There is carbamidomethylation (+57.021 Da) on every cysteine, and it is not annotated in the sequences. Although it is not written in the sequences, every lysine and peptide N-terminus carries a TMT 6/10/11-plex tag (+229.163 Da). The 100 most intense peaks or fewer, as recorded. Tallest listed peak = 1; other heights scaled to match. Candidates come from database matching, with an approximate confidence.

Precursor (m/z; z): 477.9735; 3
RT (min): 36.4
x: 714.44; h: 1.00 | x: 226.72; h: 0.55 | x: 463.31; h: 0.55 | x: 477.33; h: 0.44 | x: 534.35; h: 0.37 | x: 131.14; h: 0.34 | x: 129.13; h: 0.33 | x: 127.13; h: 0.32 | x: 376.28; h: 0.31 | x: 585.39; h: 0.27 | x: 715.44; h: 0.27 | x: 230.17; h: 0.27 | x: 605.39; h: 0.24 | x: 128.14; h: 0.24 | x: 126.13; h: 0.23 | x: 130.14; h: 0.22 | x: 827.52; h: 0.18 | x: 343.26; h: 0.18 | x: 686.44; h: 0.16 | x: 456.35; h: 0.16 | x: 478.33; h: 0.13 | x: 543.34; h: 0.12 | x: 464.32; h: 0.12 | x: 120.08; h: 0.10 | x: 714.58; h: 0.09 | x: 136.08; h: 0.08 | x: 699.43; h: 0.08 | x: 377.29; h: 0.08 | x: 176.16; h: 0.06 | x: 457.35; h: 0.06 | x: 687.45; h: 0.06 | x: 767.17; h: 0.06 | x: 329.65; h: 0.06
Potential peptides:
1. LLEELAASK 99%
Theoretical neutral mass: 1430.8750 Da; Precursor error: +16.5 ppm; Bonds covered: 8 of 8; Order taken from the database: none
Annotation: 126.13 [reporter], 127.13 [reporter], 128.14 [reporter], 129.13 [reporter], 130.14 [reporter], 131.14 [reporter], 230.17 [intact tag], 343.26 [b1], 376.28 [y1], 377.29 [y1 13C], 456.35 [b2], 457.35 [b2 13C], 463.31 [y2], 464.32 [y2 13C], 534.35 [y3], 585.39 [b3], 605.39 [y4], 686.44 [a4], 687.45 [a4 13C], 714.44 [b4], 715.44 [b4 13C], 827.52 [b5]

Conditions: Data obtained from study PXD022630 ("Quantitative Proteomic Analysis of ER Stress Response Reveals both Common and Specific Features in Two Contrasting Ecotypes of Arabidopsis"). Species: Arabidopsis thaliana. The sample: material: whole seedlings. Digestion enzyme: trypsin. Instrument: Q Exactive; fragmentation: HCD.